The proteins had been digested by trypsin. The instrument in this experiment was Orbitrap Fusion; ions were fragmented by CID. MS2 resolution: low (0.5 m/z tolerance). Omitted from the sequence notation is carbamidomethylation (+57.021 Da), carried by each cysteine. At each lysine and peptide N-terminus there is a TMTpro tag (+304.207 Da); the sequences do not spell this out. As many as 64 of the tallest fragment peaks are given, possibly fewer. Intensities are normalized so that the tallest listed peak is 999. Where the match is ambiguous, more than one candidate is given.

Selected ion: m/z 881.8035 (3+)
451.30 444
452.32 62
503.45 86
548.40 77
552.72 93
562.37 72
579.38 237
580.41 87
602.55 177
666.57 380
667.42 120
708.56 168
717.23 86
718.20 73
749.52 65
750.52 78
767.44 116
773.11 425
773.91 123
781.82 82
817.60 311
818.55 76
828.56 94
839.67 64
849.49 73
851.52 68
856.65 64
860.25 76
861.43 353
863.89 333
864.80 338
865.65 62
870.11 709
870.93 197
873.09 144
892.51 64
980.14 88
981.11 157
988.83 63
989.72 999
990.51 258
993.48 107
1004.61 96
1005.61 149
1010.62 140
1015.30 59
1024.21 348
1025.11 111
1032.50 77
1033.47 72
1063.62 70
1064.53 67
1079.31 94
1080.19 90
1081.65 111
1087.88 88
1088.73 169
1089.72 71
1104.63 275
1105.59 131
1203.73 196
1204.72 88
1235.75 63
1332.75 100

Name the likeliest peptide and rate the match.
EDETLLVVETEAENTSQK - very strong, 99%

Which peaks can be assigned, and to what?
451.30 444 y(1)
452.32 62 y(1) iso1
503.45 86 b(6)++
548.40 77 unknown
552.72 93 unknown
562.37 72 y(2)-NH3
579.38 237 y(2)
580.41 87 y(2) iso1
602.55 177 b(8)++
666.57 380 y(3)
667.42 120 y(3) iso1
708.56 168 b(10)-H2O++
717.23 86 unknown
718.20 73 unknown
749.52 65 y(4)-H2O
750.52 78 y(4)-NH3
767.44 116 y(4)
773.11 425 b(11)-H2O++
773.91 123 unknown
781.82 82 b(11)++
817.60 311 b(12)++
818.55 76 unknown
828.56 94 unknown
839.67 64 unknown
849.49 73 unknown
851.52 68 unknown
856.65 64 unknown
860.25 76 unknown
861.43 353 unknown
863.89 333 unknown
864.80 338 unknown
865.65 62 unknown
870.11 709 unknown
870.93 197 unknown
873.09 144 b(13)-H2O++
892.51 64 b(5)
980.14 88 unknown
981.11 157 unknown
988.83 63 unknown
989.72 999 b(15)++
990.51 258 unknown
993.48 107 y(6)-NH3
1004.61 96 unknown
1005.61 149 b(6)
1010.62 140 y(6)
1015.30 59 unknown
1024.21 348 b(16)-H2O++
1025.11 111 unknown
1032.50 77 unknown
1033.47 72 unknown
1063.62 70 y(7)-H2O
1064.53 67 unknown
1079.31 94 unknown
1080.19 90 unknown
1081.65 111 y(7)
1087.88 88 unknown
1088.73 169 unknown
1089.72 71 unknown
1104.63 275 b(7)
1105.59 131 unknown
1203.73 196 b(8)
1204.72 88 b(8) iso1
1235.75 63 unknown
1332.75 100 b(9)

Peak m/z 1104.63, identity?
Peak at m/z 1104.63, assigned b(7): the first 7 residues (EDETLLV), charge 1+.